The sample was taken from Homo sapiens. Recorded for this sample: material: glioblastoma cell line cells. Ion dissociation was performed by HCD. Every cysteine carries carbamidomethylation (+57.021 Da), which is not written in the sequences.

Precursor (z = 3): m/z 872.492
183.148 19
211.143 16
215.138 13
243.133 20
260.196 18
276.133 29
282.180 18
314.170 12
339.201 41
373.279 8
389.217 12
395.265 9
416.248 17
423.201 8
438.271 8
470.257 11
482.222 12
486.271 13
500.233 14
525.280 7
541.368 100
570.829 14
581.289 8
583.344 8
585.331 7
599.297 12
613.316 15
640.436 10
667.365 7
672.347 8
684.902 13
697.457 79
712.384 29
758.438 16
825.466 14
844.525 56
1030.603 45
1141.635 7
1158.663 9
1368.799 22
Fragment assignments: {"260.196": "y2 +LK", "373.279": "y3 +I", "541.368": "y5 +PA", "640.436": "y6 +V", "697.457": "y7 +G", "844.525": "y8 +F", "1030.603": "y9 +W", "1158.663": "y10 +Q", "1368.799": "y12 +PL", "684.902": "y12²⁺", "758.438": "y13²⁺ +F", "243.133": "b2 +LE", "314.170": "b3 +A", "500.233": "b5 +AD", "613.316": "b6 +L", "712.384": "b7 +V", "825.466": "b8 +I", "1141.635": "y10-NH3", "482.222": "b5-H2O", "215.138": "a2", "183.148": "PL-CO internal", "211.143": "PL internal", "276.133": "FQ internal", "282.180": "PAI internal", "339.201": "PLQ internal", "389.217": "IFQ internal", "395.265": "PAIL internal", "423.201": "FQF internal", "486.271": "QFPL internal", "525.280": "PLQW internal", "672.347": "PLQWF internal"}
Assignment: LEAADLVIFQFPLQWFGVPAILK
P(correct): 99%
Modified residues: none
Bond coverage: 16 of 22
Protein: NAD(P)H dehydrogenase [quinone] 1 (NQO1, P15559)
Protein's organism: Homo sapiens
Precursor neutral mass: 2614.454 Da
Residues whose order the peaks leave open: L1-E2, A4-D5, F9-Q10, P12-L13, P19-A20, L22-K23